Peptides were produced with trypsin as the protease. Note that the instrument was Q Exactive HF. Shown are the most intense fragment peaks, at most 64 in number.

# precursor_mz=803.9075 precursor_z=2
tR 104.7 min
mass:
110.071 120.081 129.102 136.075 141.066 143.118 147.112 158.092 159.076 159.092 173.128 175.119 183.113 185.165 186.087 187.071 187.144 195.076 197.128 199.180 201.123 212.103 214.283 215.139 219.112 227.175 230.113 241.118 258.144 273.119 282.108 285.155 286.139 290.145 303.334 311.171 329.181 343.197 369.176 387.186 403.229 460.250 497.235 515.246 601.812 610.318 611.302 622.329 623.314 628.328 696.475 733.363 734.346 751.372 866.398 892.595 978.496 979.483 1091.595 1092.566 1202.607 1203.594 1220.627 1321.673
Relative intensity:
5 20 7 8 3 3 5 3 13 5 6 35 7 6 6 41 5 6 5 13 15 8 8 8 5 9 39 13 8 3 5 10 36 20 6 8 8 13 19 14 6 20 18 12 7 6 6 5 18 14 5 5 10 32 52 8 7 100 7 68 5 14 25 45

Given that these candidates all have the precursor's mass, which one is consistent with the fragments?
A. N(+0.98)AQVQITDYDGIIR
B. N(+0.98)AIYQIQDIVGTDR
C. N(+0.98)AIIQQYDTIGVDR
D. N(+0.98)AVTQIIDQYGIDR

N(+0.98)AVTQIIDQYGIDR, candidate D. Tally of matched b and y ions: 2 for A, 3 for B, 3 for C and 16 for D.

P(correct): 0.98
Peak labels: 175.119 is y1 | 290.145 is y2 | 403.229 is y3 | 460.250 is y4 | 623.314 is y5 | 751.372 is y6 | 866.398 is y7 | 979.483 is y8 | 1092.566 is y9 | 1220.627 is y10 | 1321.673 is y11 | 187.071 is b2 | 286.139 is b3 | 387.186 is b4 | 515.246 is b5 | 628.328 is b6 | 158.092 is y1-NH3 | 273.119 is y2-NH3 | 733.363 is y6-H2O | 734.346 is y6-NH3 | 1202.607 is y10-H2O | 1203.594 is y10-NH3 | 601.812 is y10-H2O++ | 369.176 is b4-H2O | 497.235 is b5-H2O | 610.318 is b6-H2O | 611.302 is b6-NH3 | 159.076 is a2 | 258.144 is a3 | 173.128 is internal VT-CO | 183.113 is internal VT-H2O | 199.180 is internal II-CO | 201.123 is internal VT | 212.103 is internal TQ-H2O | 227.175 is internal II | 230.113 is internal TQ | 311.171 is internal VTQ-H2O | 329.181 is internal VTQ | 343.197 is internal TQI | 136.075 is imm. Y